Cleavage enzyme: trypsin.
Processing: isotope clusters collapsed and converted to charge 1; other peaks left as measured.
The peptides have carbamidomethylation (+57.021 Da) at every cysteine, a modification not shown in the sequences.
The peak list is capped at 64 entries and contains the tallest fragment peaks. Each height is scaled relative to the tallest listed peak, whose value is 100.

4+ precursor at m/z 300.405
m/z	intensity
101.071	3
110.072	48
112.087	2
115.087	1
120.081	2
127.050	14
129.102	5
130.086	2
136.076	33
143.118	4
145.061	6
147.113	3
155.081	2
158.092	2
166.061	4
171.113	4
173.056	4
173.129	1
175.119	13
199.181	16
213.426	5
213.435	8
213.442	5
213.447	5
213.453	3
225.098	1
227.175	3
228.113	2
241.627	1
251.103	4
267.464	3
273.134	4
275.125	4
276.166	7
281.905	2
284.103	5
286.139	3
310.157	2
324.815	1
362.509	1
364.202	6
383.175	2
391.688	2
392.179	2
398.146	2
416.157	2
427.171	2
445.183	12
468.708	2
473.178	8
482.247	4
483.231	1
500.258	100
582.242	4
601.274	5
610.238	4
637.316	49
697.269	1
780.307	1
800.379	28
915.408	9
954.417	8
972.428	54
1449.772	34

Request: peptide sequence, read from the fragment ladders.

Charge 4+ and m/z 300.405 put the neutral mass of the precursor at 1197.591 Da.

Series: y; read from: C-terminus; start: water plus a proton (19.018):
y1 175.119: +156.101 = R
y2 276.166: +101.047 = T
y4 500.258: +224.092 = a gap, perhaps H + S
y5 637.316: +137.058 = H
y6 800.379: +163.063 = Y
y7 915.408: +115.029 = D
y8 972.428: +57.020 = G
Interval from the last y ion to the full peptide (MH+): 226.17 = perhaps L/I + L/I

Partial sequence: <gap 226.17>GDYH<gap 224.092>TR.

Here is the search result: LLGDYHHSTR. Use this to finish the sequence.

226.17: LL, 226.168 by calculation
224.092: HS, 224.091 by calculation
Whole peptide: calculated 1197.589 Da, measured 1197.591.

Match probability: 99%
Labelled peaks:
110.072	immonium H
112.087	immonium R-NH3
136.076	immonium Y
143.118	int. LG-CO
145.061	int. GD-CO
158.092	y1-NH3
171.113	int. LG
173.056	int. GD
175.119	y1
199.181	a2
225.098	int. HS
227.175	b2
241.627	y4-H2O++
267.464	y6+++
275.125	int. HH
276.166	y2
286.139	int. LGD
310.157	y5-H2O++
324.815	y8+++
362.509	y9+++
391.688	y6-H2O++
392.179	y6-NH3++
416.157	int. DYH
473.178	int. GDYH
482.247	y4-H2O
483.231	y4-NH3
500.258	y4
637.316	y5
800.379	y6
915.408	y7
954.417	y8-H2O
972.428	y8